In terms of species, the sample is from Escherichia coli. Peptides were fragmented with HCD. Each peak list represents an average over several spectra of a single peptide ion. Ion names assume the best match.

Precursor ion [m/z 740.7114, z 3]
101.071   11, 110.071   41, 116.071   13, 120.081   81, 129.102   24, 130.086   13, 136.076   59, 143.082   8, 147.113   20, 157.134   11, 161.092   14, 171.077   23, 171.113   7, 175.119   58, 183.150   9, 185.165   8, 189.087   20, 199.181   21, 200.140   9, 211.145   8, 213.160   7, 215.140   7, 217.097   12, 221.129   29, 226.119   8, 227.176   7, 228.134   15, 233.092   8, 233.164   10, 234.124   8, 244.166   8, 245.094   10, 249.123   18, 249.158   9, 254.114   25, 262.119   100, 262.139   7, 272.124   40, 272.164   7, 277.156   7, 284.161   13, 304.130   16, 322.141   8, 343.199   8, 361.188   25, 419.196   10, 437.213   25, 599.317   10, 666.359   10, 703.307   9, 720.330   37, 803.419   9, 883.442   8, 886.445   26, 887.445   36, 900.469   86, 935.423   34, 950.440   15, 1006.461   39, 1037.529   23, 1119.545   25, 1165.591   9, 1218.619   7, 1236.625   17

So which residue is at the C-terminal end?
R, that is, arginine.

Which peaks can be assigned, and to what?
175.119: y1; 666.359: y5; 803.419: y6; 900.469: y7; 1037.529: y8; 1165.591: y9; 1236.625: y10; 189.087: b2; 883.442: y7-NH3; 1218.619: y10-H2O; 171.077: b2-H2O; 272.124: b3-H2O; 419.196: b4-H2O; 161.092: a2; 262.139: a3; 215.140: internal-TI; 221.129: internal-TF-CO; 249.123: internal-TF; 249.158: internal-LY-CO; 272.164: internal-SAI; 277.156: internal-LY; 304.130: internal-YSA-H2O; 322.141: internal-YSA; 343.199: internal-SAIA; 101.071: imm(Q); 110.071: imm(H); 120.081: imm(F); 136.076: imm(Y)

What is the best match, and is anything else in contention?
#1 STTFLYSAIAQHPHYNTIR | very high

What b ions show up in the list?
b2.